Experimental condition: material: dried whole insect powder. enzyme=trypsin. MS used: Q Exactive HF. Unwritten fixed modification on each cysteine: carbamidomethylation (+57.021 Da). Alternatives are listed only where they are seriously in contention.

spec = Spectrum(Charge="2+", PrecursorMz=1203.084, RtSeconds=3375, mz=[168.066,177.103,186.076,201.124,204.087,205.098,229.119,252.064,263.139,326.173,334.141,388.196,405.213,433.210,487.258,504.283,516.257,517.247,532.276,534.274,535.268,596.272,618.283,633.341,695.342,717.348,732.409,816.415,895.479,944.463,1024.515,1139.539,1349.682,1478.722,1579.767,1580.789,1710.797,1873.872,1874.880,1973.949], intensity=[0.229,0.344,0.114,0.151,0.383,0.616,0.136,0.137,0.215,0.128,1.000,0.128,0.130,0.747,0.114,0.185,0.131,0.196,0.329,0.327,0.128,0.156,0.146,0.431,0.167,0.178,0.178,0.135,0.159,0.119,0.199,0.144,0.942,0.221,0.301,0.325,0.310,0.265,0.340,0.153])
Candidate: GFEVVYMTEPIDEYVVQQMK
ID confidence: 99%
Mods: none | Molecular formula: C109H165N23O34S2 | Theoretical neutral mass: 2404.1331 Da | Matched intensity: 79% | Cleavages seen: 14 of 19 | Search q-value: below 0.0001 | Observed mass: 2404.153 Da | Order not shown by the fragments: G1-F2, P10-I11, Q17-K20
Peaks accounted for: b3 at 334.141, y11 at 1349.682, b4 at 433.210, b2 at 205.098, y5 at 633.341, a2 at 177.103, y15 isotope at 1874.880, b5 at 532.276, y4 at 534.274, y14 at 1710.797, y13 at 1579.767, y15 at 1873.872, y12 at 1478.722, VY internal at 263.139, y8 at 1024.515, y4-NH3 at 517.247, a5 at 504.283, PIDEYV internal at 717.348, y6 at 732.409, b6 at 695.342, y7 at 895.479, EV-CO internal at 201.124, y9 at 1139.539, EV internal at 229.119, y4-H2O at 516.257, a4 at 405.213, PID internal at 326.173